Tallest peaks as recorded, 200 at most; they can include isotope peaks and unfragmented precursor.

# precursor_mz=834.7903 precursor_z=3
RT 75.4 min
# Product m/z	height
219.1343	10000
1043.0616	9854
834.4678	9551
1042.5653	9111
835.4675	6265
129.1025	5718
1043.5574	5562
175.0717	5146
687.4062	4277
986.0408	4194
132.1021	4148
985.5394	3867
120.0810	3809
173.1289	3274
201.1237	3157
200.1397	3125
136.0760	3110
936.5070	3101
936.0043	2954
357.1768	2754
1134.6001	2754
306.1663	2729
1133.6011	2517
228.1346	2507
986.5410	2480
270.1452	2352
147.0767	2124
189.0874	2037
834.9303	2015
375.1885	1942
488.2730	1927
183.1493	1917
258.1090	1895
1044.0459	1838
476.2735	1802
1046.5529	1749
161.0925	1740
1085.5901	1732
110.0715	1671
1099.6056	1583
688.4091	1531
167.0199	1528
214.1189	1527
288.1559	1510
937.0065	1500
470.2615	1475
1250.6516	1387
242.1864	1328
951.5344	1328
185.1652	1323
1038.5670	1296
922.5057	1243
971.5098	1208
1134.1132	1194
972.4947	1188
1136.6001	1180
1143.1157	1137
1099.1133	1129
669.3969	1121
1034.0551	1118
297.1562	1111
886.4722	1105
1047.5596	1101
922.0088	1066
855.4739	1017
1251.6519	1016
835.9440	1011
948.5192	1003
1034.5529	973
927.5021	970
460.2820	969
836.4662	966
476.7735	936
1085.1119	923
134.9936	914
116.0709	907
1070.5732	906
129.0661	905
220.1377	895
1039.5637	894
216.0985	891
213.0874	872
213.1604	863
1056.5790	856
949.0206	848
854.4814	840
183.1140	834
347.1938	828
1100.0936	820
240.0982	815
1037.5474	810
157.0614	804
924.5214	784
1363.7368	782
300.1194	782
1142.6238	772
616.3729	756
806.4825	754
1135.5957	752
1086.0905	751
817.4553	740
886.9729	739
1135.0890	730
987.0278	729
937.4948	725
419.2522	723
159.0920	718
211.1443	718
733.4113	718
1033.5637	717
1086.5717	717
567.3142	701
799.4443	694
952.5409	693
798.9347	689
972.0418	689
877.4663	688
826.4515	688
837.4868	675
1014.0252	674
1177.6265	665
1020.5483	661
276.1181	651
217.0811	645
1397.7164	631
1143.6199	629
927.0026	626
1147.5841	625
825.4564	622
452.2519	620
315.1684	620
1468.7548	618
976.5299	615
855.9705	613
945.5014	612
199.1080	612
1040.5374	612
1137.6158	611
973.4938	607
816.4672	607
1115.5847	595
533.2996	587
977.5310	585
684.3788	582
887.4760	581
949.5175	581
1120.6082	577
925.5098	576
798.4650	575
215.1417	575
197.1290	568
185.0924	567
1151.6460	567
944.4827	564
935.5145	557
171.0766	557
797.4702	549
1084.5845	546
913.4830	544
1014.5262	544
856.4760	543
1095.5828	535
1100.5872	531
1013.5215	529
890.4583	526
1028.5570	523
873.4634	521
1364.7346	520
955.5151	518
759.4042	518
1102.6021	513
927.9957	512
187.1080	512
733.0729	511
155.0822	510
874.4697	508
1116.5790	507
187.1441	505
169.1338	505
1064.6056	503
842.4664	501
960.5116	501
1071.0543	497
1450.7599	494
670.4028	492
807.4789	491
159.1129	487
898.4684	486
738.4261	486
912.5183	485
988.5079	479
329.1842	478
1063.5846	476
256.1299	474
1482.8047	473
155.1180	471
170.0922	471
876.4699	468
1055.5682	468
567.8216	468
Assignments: [(132.1021, "y1+"), (219.1343, "y2+"), (306.1663, "y3+"), (419.2522, "y4+"), (533.2996, "y5+"), (1064.6056, "y20++"), (189.0874, "b2+"), (276.1181, "b3+"), (375.1885, "b4+"), (488.2730, "b5+"), (616.3729, "b6+"), (687.4062, "b7+"), (1046.5529, "b10+"), (886.4722, "b17++"), (936.0043, "b18++"), (985.5394, "b19++"), (1042.5653, "b20++"), (1099.1133, "b21++"), (1142.6238, "b22++"), (201.1237, "y2-H2O+"), (288.1559, "y3-H2O+"), (1085.5901, "y10-NH3+"), (171.0766, "b2-H2O+"), (258.1090, "b3-H2O+"), (357.1768, "b4-H2O+"), (470.2615, "b5-H2O+"), (669.3969, "b7-H2O+"), (816.4672, "b8-H2O+"), (817.4553, "b8-NH3+"), (1115.5847, "b11-H2O+"), (877.4663, "b17-H2O++"), (927.0026, "b18-H2O++"), (927.5021, "b18-NH3++"), (976.5299, "b19-H2O++"), (1033.5637, "b20-H2O++"), (1034.0551, "b20-NH3++"), (1177.6265, "b23-NH3++"), (161.0925, "a2+"), (347.1938, "a4+"), (147.0767, "internal-SS-CO"), (155.0822, "internal-PG"), (157.0614, "internal-SS-H2O"), (159.1129, "internal-SV-CO"), (175.0717, "internal-SS"), (185.0924, "internal-SP"), (185.1652, "internal-VL-CO"), (187.1080, "internal-SV"), (200.1397, "internal-KA"), (213.0874, "internal-PD"), (213.1604, "internal-VL"), (214.1189, "internal-VN"), (228.1346, "internal-LN"), (242.1864, "internal-LK"), (297.1562, "internal-NIS-H2O"), (300.1194, "internal-PDS"), (315.1684, "internal-NIS"), (120.0810, "imm F"), (220.1377, "y2+ isotope"), (670.4028, "b7-H2O+ isotope"), (688.4091, "b7+ isotope"), (886.9729, "b17++ isotope"), (887.4760, "b17++ 2nd isotope"), (927.9957, "b18-NH3++ isotope"), (936.5070, "b18++ isotope"), (937.0065, "b18++ 2nd isotope"), (986.0408, "b19++ isotope"), (986.5410, "b19++ 2nd isotope"), (1034.5529, "b20-NH3++ isotope"), (1043.0616, "b20++ isotope"), (1043.5574, "b20++ 2nd isotope"), (1047.5596, "b10+ isotope"), (1099.6056, "b21++ isotope"), (1116.5790, "b11-H2O+ isotope"), (1143.1157, "b22++ isotope"), (1143.6199, "b22++ 2nd isotope")]
Matches:
* TSSVLKAFPDSPGLNRTVVNISSL - 99%
PTMs: none
Matched intensity: 53%
Bond coverage: 14 of 23
Protein match: Sepiapterin reductase (SPR, P35270)
Precursor neutral mass: 2501.349 Da
Residues the ladder does not order: T1-S2, F8-D10, S11-T17

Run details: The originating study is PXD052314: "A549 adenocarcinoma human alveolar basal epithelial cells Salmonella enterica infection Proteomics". The study covers Escherichia coli and Homo sapiens. The sample: strain: A549; material: cells. No protease was used to prepare these peptides. Fragment spectra were generated by HCD and measured on Orbitrap Exploris 480.